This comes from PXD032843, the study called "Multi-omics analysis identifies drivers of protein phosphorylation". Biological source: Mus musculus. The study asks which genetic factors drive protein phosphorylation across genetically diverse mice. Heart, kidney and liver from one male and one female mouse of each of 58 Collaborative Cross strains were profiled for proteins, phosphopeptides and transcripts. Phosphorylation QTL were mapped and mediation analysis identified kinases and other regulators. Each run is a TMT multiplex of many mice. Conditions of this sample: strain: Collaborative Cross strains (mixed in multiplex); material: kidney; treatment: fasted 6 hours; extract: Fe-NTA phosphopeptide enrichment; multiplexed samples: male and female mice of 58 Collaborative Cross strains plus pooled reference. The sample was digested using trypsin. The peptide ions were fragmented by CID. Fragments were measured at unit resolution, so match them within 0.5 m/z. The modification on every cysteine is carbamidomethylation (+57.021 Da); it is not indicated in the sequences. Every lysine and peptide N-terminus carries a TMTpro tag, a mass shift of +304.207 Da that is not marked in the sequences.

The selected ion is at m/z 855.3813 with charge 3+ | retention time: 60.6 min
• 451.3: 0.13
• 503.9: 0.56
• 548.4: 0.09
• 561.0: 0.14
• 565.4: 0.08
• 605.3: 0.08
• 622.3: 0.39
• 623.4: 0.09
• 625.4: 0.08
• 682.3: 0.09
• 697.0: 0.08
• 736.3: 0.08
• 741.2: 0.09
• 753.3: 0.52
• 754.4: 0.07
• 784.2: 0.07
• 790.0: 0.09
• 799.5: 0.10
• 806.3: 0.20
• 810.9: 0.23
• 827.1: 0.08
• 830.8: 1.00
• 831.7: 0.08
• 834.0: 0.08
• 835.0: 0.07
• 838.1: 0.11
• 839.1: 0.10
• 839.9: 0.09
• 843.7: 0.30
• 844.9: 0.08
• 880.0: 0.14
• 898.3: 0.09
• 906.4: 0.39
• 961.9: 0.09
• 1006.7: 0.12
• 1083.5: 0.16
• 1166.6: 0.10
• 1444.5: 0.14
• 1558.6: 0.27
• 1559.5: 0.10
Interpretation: SDS(+79.97)S(+79.97)LETMENPGVMGNK - 70%; else S(+79.97)DSS(+79.97)LETMENPGVMGNK - 15%
Fragment assignments for the first candidate:
451.3  y1
503.9  y7++
548.4  y2-NH3
561.0  y8++
565.4  y2
605.3  y3-NH3
622.3  y3
623.4  y3 isotope
625.4  y9++
736.3  y4-NH3
741.2  y11++
753.3  y4
754.4  y4 isotope
806.3  y12++
906.4  b13++
1006.7  y7
1083.5  b6
1166.6  b7-H2O
1444.5  b9
1558.6  b10
1559.5  b10 isotope